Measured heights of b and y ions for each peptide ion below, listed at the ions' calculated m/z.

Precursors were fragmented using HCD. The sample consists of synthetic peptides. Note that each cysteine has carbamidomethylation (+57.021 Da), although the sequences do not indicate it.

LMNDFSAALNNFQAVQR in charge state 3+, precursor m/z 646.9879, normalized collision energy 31
- 175.119[100.00] y1
- 245.132[4.37] b2
- 303.178[4.67] y2
- 359.175[4.60] b3
- 374.709[1.62] y6²⁺
- 402.246[5.91] y3
- 473.283[17.63] y4
- 474.202[4.44] b4
- 545.294[1.06] y9²⁺
- 601.342[18.02] y5
- 616.331[1.12] y11²⁺
- 621.270[0.98] b5
- 733.381[0.92] y13²⁺
- 748.410[8.53] y6
- 779.339[1.07] b7
- 850.376[1.80] b8
- 862.453[3.84] y7
- 913.436[0.22] y16²⁺
- 963.460[1.15] b9
- 976.496[5.22] y8
- 1077.503[0.12] b10
- 1089.580[0.75] y9
- 1160.617[1.70] y10
- 1191.546[0.39] b11
- 1231.654[0.57] y11

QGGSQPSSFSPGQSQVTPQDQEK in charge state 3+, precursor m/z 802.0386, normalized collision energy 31
- 147.113[29.03] y1
- 186.087[5.83] b2
- 243.109[7.78] b3
- 276.155[8.80] y2
- 330.141[22.89] b4
- 372.680[33.91] y6²⁺
- 404.214[8.23] y3
- 458.199[38.31] b5
- 519.241[17.71] y4
- 580.283[2.07] y10²⁺
- 642.284[17.53] b7
- 647.299[11.32] y5
- 721.350[17.92] y13²⁺
- 729.316[9.09] b8
- 744.352[100.00] y6
- 764.866[2.41] y14²⁺
- 845.400[66.41] y7
- 876.385[11.57] b9
- 925.432[0.85] y17²⁺
- 944.468[17.91] y8
- 963.417[5.57] b10
- 1072.527[8.00] y9
- 1159.559[7.66] y10
- 1245.549[5.04] b13
- 1332.582[1.52] b14
- 1441.692[6.05] y13
- 1460.640[3.22] b15
- 1559.708[1.60] b16

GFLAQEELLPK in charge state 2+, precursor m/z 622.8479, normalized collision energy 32
- 147.113[26.07] y1
- 205.097[75.83] b2
- 244.166[100.00] y2
- 318.181[40.72] b3
- 357.250[21.33] y3
- 389.218[7.93] b4
- 428.742[3.45] y7²⁺
- 464.261[4.49] y8²⁺
- 470.334[11.33] y4
- 517.277[2.75] b5
- 520.803[2.88] y9²⁺
- 594.337[0.46] y10²⁺
- 599.376[12.19] y5
- 646.320[1.91] b6
- 728.419[18.27] y6
- 856.477[29.81] y7
- 888.446[3.85] b8
- 927.515[46.09] y8
- 1001.530[0.63] b9
- 1040.599[11.31] y9
- 1098.583[0.32] b10

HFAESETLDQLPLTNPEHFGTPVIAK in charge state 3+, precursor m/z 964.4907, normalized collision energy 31
- 143.071[12.99] b2²⁺
- 147.113[60.69] y1
- 218.150[71.92] y2
- 243.111[12.84] b4²⁺
- 285.135[100.00] b2
- 331.234[30.66] y3
- 485.214[65.28] b4
- 515.727[11.27] b9²⁺
- 527.355[24.49] y5
- 598.327[47.71] y11²⁺
- 685.424[12.30] y7
- 701.289[13.21] b6
- 802.337[40.09] b7
- 810.941[75.39] y15²⁺
- 832.493[36.74] y8
- 867.483[6.60] y16²⁺
- 915.421[8.55] b8
- 931.512[5.89] y17²⁺
- 969.552[6.25] y9
- 1030.448[22.97] b9
- 1098.594[20.03] y10
- 1104.024[19.04] b19²⁺
- 1158.506[23.33] b10
- 1195.647[45.19] y11
- 1271.590[46.07] b11
- 1281.119[13.49] b23²⁺
- 1309.690[9.50] y12
- 1368.643[11.74] b12
- 1620.874[40.53] y15

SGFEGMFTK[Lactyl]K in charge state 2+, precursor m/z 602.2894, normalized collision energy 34
- 145.061[9.03] b2
- 147.113[15.73] y1
- 292.129[24.34] b3
- 347.229[40.38] y2
- 421.172[3.45] b4
- 448.277[39.75] y3
- 595.345[40.48] y4
- 726.385[17.66] y5
- 783.407[100.00] y6
- 912.450[62.55] y7
- 1059.518[6.05] y8
- 1116.539[3.68] y9

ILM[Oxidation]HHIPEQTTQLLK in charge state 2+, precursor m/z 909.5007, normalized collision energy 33
- 147.113[16.77] y1
- 227.175[9.83] b2
- 260.197[16.04] y2
- 374.211[14.34] b3
- 608.811[9.12] b10²⁺
- 648.329[38.65] b5
- 723.364[13.76] b12²⁺
- 761.413[47.34] b6
- 779.906[9.61] b13²⁺
- 1057.589[100.00] y9
- 1170.673[27.86] y10
- 1307.732[22.45] y11

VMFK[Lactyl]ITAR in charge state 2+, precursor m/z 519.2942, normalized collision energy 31
- 175.119[17.94] y1
- 231.116[28.10] b2
- 246.156[8.14] y2
- 330.706[2.86] y5²⁺
- 347.204[18.30] y3
- 378.185[2.34] b3
- 404.240[19.68] y6²⁺
- 432.238[0.46] b7²⁺
- 460.288[52.25] y4
- 469.760[3.86] y7²⁺
- 578.301[1.45] b4
- 660.404[42.11] y5
- 691.385[0.42] b5
- 792.432[0.23] b6
- 807.472[100.00] y6
- 863.470[0.24] b7
- 938.513[20.92] y7

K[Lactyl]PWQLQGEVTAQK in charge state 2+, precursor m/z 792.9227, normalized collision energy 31
- 147.113[50.63] y1
- 275.171[31.93] y2
- 298.176[52.73] b2
- 346.208[45.70] y3
- 427.232[2.90] b6²⁺
- 430.727[1.20] y8²⁺
- 447.256[64.31] y4
- 455.743[4.79] b7²⁺
- 484.255[100.00] b3
- 520.264[17.94] b8²⁺
- 546.325[22.79] y5
- 569.798[5.45] b9²⁺
- 612.314[43.99] b4
- 620.322[9.05] b10²⁺
- 644.338[13.40] y11²⁺
- 675.367[13.98] y6
- 692.865[37.72] y12²⁺
- 725.398[32.93] b5
- 732.389[58.98] y7
- 853.457[16.75] b6
- 860.447[90.67] y8
- 973.531[43.48] y9
- 1039.521[4.57] b8
- 1101.590[8.59] y10
- 1138.589[0.64] b9

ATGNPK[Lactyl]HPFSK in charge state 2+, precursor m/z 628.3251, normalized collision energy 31
- 147.113[77.44] y1
- 173.092[56.01] b2
- 230.114[26.64] b3
- 234.145[21.31] y2
- 308.166[13.77] y5²⁺
- 344.156[29.91] b4
- 381.213[27.08] y3
- 441.209[26.05] b5
- 456.751[41.53] y7²⁺
- 478.266[81.88] y4
- 542.283[15.82] y9²⁺
- 555.272[3.61] b10²⁺
- 615.325[34.59] y5
- 641.325[11.16] b6
- 778.384[16.10] b7
- 815.441[18.73] y6
- 875.437[6.88] b8
- 912.494[100.00] y7
- 1026.537[7.13] y8
- 1083.558[9.15] y9

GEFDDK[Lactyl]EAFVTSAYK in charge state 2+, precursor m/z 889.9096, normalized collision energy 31
- 147.113[87.11] y1
- 187.071[100.00] b2
- 310.176[41.77] y2
- 381.213[15.58] y3
- 408.219[2.51] y7²⁺
- 449.167[3.97] b4
- 468.245[21.79] y4
- 564.194[8.24] b5
- 569.293[32.28] y5
- 656.291[21.22] b11²⁺
- 668.361[47.63] y6
- 723.343[13.88] y12²⁺
- 815.430[29.98] y7
- 886.467[37.23] y8
- 893.352[5.41] b7
- 1015.509[28.71] y9
- 1111.458[6.41] b9
- 1215.626[1.38] y10
- 1330.652[21.91] y11
- 1398.606[2.90] b12
- 1445.679[18.25] y12
- 1592.748[8.75] y13
- 1632.706[3.78] b14

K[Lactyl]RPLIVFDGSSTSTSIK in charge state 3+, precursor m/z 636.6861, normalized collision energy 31
- 147.113[34.72] y1
- 260.197[11.17] y2
- 340.726[11.60] b5²⁺
- 347.229[12.95] y3
- 357.224[6.20] b2
- 390.261[18.93] b6²⁺
- 434.225[3.76] y9²⁺
- 448.277[11.35] y4
- 535.309[8.04] y5
- 549.819[3.39] b9²⁺
- 567.361[40.70] b4
- 636.356[19.51] y6
- 636.851[49.73] b11²⁺
- 680.445[100.00] b5
- 687.375[1.07] b12²⁺
- 723.388[30.57] y7
- 779.514[96.48] b6
- 781.415[0.83] b14²⁺
- 810.420[15.52] y8
- 854.467[3.11] y16²⁺
- 867.442[48.12] y9
- 926.582[1.50] b7
- 982.469[51.46] y10
- 1041.609[15.03] b8
- 1098.631[4.52] b9
- 1129.537[23.27] y11
- 1228.606[1.76] y12

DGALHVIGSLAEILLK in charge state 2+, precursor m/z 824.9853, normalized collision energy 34
- 147.113[85.94] y1
- 173.056[13.90] b2
- 244.093[45.04] b3
- 260.197[39.77] y2
- 373.281[34.13] y3
- 482.267[12.40] b10²⁺
- 486.365[23.90] y4
- 494.236[95.65] b5
- 582.306[21.11] b12²⁺
- 593.304[92.24] b6
- 706.388[39.01] b7
- 943.582[57.57] y9
- 963.526[16.06] b10
- 1034.563[37.79] b11
- 1056.666[75.83] y10
- 1155.735[34.84] y11
- 1163.605[100.00] b12
- 1276.690[23.57] b13
- 1389.774[21.77] b14

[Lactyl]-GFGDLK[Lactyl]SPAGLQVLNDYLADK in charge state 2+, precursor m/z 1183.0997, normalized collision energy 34
- 147.113[5.45] y1
- 262.140[14.10] y2
- 277.118[51.61] b2
- 333.177[18.18] y3
- 334.140[27.08] b3
- 446.261[12.73] y4
- 449.167[100.00] b4
- 562.251[25.90] b5
- 609.324[11.91] y5
- 724.351[7.59] y6
- 758.904[3.03] y14²⁺
- 762.367[5.80] b6
- 838.394[18.48] y7
- 849.399[3.04] b7
- 951.478[22.34] y8
- 1050.547[12.38] y9
- 1052.533[1.84] b19²⁺
- 1178.605[9.09] y10
- 1291.689[2.73] y11
- 1348.711[10.49] y12
- 1419.748[4.34] y13
- 1516.801[27.59] y14
- 1603.833[18.48] y15
- 1803.949[1.50] y16